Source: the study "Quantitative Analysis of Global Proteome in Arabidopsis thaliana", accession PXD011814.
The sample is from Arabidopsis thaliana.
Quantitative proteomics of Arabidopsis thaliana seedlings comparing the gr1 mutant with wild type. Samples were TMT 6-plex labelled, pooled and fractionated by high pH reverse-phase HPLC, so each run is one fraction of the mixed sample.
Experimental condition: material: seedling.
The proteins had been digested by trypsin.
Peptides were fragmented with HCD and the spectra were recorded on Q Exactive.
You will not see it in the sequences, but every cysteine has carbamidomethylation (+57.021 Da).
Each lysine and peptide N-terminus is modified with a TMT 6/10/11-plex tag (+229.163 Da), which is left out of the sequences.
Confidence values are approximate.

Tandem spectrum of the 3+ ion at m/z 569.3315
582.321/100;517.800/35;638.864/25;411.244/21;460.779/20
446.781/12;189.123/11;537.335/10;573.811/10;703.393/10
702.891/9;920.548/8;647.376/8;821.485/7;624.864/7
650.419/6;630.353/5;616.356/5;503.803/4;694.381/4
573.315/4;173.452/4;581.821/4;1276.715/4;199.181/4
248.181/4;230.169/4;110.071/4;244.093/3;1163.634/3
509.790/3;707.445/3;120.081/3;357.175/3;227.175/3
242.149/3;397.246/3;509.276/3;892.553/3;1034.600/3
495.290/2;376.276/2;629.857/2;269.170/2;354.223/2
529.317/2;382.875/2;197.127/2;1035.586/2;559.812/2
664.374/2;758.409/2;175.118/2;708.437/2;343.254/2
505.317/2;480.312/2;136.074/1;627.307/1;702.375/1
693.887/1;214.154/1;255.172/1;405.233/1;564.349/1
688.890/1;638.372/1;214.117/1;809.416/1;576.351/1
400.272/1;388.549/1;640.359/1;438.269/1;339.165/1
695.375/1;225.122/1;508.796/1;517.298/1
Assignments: imm(H) = 110.071 | y2 = 189.123 | LL-CO internal = 199.181 | NV internal = 214.117 | LQ-CO internal = 214.154 | LL internal = 227.175 | tag ion = 230.169 | LQ internal = 242.149 | NE internal = 244.093 | b3^2+ = 269.170 | NEL-H2O internal = 339.165 | b1 = 343.254 | b5^2+ = 354.223 | NEL internal = 357.175 | b2 = 400.272 | b6^2+ = 411.244 | b7^2+ = 460.779 | b8-H2O^2+ = 508.796 | b8^2+ = 517.800 | b3 = 537.335 | b9-H2O^2+ = 573.315 | b9-NH3^2+ = 573.811 | b9^2+ = 582.321 | b10-H2O^2+ = 629.857 | b10-NH3^2+ = 630.353 | b10^2+ = 638.864 | b4 = 650.419 | b11-H2O^2+ = 693.887 | b11-NH3^2+ = 694.381 | b11^2+ = 702.891 | b11^2+ isotope = 703.393 | b5 = 707.445 | b6 = 821.485 | a7 = 892.553 | b7 = 920.548 | b8 = 1034.600 | b9 = 1163.634 | b10 = 1276.715
Putative peptide: IGHLGNVNELQLLG
Match confidence: near certain
Modified residues: only the fixed ones
Chemical formula: C73[13C]4H129N20[15N]O22
Precursor mass error: +0.1 ppm
Intensity explained: 77%
Backbone bonds with an ion: 12 of 13
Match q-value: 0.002
Measured neutral mass: 1704.973 Da
Order taken from the database: L13-G14